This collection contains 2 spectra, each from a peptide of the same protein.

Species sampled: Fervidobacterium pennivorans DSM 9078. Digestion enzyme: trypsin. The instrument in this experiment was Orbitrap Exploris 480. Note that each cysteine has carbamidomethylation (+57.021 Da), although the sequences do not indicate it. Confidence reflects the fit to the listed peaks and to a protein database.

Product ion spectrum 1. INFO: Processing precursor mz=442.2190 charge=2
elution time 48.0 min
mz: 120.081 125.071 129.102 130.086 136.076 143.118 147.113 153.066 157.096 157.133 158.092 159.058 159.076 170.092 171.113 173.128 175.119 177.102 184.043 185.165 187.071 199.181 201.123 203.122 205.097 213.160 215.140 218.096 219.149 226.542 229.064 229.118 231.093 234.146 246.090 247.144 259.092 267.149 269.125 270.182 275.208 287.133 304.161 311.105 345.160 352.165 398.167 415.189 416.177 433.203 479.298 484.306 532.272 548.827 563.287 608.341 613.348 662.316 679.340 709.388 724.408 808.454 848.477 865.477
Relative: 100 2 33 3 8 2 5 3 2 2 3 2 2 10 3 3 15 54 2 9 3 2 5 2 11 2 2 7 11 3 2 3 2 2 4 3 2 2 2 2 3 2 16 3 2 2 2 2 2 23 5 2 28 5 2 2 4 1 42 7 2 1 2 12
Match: GFFVEER
Reliability: almost certain
Alternatives: nothing close
Annotation: 120.081 [imm. F], 177.102 [a2], 679.340 [y5], 532.272 [y4], 433.203 [y3], 304.161 [y2], 175.119 [y1], 219.149 [int. FV-CO], 205.097 [b2], 201.123 [int. VE-CO], 158.092 [y1-NH3], 247.144 [int. FV], 229.118 [int. VE], 287.133 [y2-NH3], 415.189 [y3-H2O], 352.165 [b3], 259.092 [int. EE], 416.177 [y3-NH3], 662.316 [y5-NH3]

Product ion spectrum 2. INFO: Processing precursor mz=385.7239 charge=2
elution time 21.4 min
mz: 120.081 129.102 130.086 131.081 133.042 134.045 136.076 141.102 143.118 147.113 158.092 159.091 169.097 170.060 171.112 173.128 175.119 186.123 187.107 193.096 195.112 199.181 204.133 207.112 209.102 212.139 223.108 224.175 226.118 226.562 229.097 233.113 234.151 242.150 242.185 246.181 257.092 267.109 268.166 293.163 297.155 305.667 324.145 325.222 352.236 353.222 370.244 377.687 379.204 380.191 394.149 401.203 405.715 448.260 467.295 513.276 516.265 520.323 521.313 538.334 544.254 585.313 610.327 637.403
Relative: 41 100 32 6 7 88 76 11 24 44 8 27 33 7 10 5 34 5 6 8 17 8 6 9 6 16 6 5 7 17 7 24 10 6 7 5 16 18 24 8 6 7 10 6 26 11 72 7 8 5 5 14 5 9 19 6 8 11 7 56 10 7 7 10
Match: KLQPAVD
Reliability: highly likely
Alternatives: nothing close
Annotation: 134.045 [y1], 370.244 [b3], 538.334 [b5], 352.236 [b3-H2O], 233.113 [y2], 268.166 [int. PAV], 467.295 [b4], 401.203 [y4], 520.323 [b5-H2O], 353.222 [b3-NH3], 637.403 [b6], 234.151 [b4++], 242.185 [b2], 297.155 [int. QPA], 224.175 [b2-H2O]

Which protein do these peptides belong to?
Membrane protein insertase YidC (yidC, H9UCU1).

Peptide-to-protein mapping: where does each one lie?
GFFVEER (23-29), KLQPAVD (281-287).

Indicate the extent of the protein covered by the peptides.
Of the 448 residues in the protein, the peptides cover 14, or 3%.